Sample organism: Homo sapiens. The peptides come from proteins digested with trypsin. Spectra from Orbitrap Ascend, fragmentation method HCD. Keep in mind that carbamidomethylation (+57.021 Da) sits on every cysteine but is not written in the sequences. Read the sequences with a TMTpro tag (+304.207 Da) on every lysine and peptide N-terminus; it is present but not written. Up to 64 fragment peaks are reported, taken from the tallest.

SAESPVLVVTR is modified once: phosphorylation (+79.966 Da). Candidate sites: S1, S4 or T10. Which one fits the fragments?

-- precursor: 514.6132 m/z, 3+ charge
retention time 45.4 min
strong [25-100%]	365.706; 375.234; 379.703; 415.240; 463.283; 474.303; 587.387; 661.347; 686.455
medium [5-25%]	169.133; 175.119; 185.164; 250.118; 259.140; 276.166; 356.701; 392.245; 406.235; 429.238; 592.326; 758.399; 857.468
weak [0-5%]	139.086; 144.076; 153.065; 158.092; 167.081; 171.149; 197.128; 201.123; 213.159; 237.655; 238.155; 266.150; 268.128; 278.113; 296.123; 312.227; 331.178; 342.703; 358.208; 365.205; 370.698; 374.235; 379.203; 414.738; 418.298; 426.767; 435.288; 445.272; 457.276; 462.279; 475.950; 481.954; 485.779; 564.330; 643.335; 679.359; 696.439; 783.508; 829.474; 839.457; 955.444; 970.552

The peptide is SAES[Phospho]PVLVVTR, with the modification on S4. Evidence: b1 at 392.245, b2 at 463.283 and b3 at 592.326. Fits S4. Does not fit S1. A fit to y3 at 375.234, y4 at 474.303 and y5 at 587.387 is obtained with S4 and not with T10.

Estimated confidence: 99%
Fragment matches:
y1-17 158.09
int PV-28 169.13
y1 175.12
int VL-28 185.16
int PV 197.13
int VT 201.12
int VL 213.16
y4(2+) 237.66
y2-17 259.14
y2 276.17
int VLV 312.23
y3-17 358.21
y3 375.23
b1 392.25
y8-98(2+) 426.77
a2 435.29
b2-18 445.27
y4-17 457.28
b2 463.28
y4 474.30
precursor-98(3+) 481.95
a3 564.33
y5 587.39
b3 592.33
b4-98 661.35
y6 686.46
b5-98 758.40
y7 783.51
b6-98 857.47
b6 955.44
b7-98 970.55